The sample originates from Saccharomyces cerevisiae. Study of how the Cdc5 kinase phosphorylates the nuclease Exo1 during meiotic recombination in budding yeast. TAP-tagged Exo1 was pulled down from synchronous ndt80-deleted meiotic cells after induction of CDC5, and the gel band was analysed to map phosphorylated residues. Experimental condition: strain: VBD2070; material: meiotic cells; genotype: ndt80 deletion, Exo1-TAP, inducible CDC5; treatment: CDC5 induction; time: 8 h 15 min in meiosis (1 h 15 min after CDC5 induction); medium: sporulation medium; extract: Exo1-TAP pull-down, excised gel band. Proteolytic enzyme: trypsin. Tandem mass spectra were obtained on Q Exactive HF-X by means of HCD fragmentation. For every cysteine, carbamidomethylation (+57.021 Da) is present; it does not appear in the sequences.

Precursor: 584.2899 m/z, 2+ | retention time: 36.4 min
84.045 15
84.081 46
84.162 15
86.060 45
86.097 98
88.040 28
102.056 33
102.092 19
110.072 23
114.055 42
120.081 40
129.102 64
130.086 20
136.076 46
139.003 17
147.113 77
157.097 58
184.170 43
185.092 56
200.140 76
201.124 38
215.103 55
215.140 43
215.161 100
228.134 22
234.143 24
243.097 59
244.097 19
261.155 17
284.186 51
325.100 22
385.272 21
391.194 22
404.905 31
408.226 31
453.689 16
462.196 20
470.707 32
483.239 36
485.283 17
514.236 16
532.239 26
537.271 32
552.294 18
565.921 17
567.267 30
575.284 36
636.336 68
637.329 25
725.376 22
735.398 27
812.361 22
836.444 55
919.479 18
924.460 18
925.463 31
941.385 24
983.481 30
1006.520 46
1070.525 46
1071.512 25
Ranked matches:
1) PSM(ox)TVVENFK (99%)
Calculated monoisotopic mass: 1166.5642 Da
Share of listed intensity explained: 41%
Source protein: Exodeoxyribonuclease 1 (EXO1, P39875)
Organism: Saccharomyces cerevisiae
Residues the ladder does not order: N8-F9
Peak annotations:
84.045,Imm-E-H2O
84.081,Imm-K-NH3
102.056,Imm-E
120.081,Imm-F
129.102,y1-H2O
130.086,y1-NH3
147.113,y1
157.097,a2
185.092,b2
391.194,y3-NH3
408.226,y3
483.239,y8-H2O 2+
514.236,b5-H2O
532.239,b5
537.271,y4
552.294,p-CH4SO 2+
575.284,p-H2O 2+
636.336,y5
735.398,y6
836.444,y7
983.481,y8
1006.520,y9-CH4SO
1070.525,y9